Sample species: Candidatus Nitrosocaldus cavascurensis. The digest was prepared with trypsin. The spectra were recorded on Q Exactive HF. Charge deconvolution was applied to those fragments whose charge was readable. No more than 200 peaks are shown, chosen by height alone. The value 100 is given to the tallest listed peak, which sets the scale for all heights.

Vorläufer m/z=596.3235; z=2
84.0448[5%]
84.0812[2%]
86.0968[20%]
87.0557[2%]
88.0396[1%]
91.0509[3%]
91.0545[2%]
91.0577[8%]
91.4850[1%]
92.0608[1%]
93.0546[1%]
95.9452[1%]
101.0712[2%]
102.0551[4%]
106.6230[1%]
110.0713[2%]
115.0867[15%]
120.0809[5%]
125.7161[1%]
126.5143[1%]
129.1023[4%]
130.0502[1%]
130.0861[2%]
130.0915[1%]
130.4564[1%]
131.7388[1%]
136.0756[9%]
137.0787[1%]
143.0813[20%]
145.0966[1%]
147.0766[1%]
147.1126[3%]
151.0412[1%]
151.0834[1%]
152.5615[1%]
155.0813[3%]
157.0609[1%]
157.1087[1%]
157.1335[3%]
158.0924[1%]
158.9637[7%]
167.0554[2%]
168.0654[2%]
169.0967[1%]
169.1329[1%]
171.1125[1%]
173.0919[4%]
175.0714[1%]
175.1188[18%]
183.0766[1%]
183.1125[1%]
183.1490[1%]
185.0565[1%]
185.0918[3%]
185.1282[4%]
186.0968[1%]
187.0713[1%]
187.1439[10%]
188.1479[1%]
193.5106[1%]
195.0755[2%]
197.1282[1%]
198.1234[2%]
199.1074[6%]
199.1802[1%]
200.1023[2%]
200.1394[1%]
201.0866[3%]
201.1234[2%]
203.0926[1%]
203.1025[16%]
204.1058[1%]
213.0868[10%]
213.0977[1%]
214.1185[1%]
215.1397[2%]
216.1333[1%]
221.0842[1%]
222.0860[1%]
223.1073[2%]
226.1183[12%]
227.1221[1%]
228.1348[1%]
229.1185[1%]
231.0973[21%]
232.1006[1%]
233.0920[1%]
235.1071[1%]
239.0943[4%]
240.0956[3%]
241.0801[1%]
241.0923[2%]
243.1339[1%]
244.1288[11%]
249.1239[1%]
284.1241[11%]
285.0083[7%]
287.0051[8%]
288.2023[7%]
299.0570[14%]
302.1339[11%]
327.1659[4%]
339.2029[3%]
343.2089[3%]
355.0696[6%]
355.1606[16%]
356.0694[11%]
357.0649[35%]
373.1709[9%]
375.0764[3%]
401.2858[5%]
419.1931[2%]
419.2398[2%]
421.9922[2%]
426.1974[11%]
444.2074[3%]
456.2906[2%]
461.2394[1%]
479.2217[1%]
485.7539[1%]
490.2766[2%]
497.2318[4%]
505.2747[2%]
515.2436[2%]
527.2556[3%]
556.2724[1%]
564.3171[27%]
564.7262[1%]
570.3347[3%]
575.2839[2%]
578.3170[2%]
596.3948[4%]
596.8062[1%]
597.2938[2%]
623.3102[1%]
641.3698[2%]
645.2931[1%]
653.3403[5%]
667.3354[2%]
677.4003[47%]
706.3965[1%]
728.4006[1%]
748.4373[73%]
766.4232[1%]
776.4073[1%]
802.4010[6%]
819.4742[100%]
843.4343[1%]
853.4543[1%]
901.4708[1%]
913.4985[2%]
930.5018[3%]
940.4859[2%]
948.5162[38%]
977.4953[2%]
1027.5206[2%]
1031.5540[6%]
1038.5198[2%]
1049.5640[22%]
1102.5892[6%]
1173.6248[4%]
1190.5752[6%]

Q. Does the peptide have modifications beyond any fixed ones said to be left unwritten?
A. Yes, namely dioxidation on M8.

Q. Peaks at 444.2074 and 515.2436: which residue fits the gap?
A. The gap equals 71.0362 and corresponds to alanine (A), which has a residue mass of 71.0371.

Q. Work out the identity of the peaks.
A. 84.0448 (imm(E-H2O)), 86.0968 (imm(L/I)), 102.0551 (imm(E)), 115.0867 (a2), 143.0813 (b2), 145.0966 (int AT-CO), 155.0813 (int AT-H2O), 157.1087 (y1-H2O), 157.1335 (int AI-CO), 158.0924 (y1-NH3), 173.0919 (int AT), 175.1188 (y1), 183.0766 (int EA-H2O), 185.1282 (int AI), 201.0866 (int EA), 203.1025 (int TE-CO), 204.1058 (int TE-CO M+1), 213.0868 (int TE-H2O), 216.1333 (a3), 226.1183 (b3-H2O), 227.1221 (b3-H2O M+1), 231.0973 (int TE), 232.1006 (int TE M+1), 244.1288 (b3), 284.1241 (int ATE-H2O), 288.2023 (y2), 302.1339 (int ATE), 339.2029 (y5 2+), 355.1606 (b4-H2O), 373.1709 (b4), 401.2858 (y3), 419.1931 (int AAIM(diox)), 426.1974 (b5-H2O), 444.2074 (b5), 461.2394 (int AIM(diox)I), 497.2318 (b6-H2O), 515.2436 (b6), 564.3171 (y4), 677.4003 (y5), 748.4373 (y6), 819.4742 (y7), 930.5018 (y8-H2O), 948.5162 (y8), 1031.5540 (y9-H2O), 1049.5640 (y9), 1102.5892 (y10-H2O)

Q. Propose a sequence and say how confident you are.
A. AATEAAIM(diox)ILR (0.90)

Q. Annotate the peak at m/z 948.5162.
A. The ion at m/z 948.5162 is y8, corresponding to the last 8 residues (EAAIMILR), charge 1+.

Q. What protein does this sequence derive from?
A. Thermosome subunit (ths, A0A2K5ANY4), residues 512 to 522.